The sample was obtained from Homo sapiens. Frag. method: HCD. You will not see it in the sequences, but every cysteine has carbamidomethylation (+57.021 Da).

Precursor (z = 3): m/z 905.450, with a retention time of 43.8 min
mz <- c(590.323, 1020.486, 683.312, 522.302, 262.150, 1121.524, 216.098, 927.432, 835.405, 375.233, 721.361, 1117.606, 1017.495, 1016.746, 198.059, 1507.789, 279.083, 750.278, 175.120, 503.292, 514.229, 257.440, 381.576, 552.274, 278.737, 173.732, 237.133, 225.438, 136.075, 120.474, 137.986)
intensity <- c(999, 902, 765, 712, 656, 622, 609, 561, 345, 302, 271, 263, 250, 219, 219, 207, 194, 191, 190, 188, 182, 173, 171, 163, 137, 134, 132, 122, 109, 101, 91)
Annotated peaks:
| m/z | ion |
|---|---|
| 175.120 | y1 |
| 216.098 | int. QS |
| 237.133 | int. VH |
| 262.150 | y2 |
| 375.233 | y3 |
| 503.292 | y4 |
| 522.302 | b5 |
| 590.323 | y5 |
| 721.361 | y6 |
| 835.405 | y7 |
| 1020.486 | y9 |
| 1117.606 | b11 |
| 1121.524 | y10 |
Call: SVVHVPGVNDIQSSSSTGQNMSQISR, 90%
Theoretical neutral mass: 2713.3090 Da; Backbone bonds with an ion: 11 of 25; Species: Homo sapiens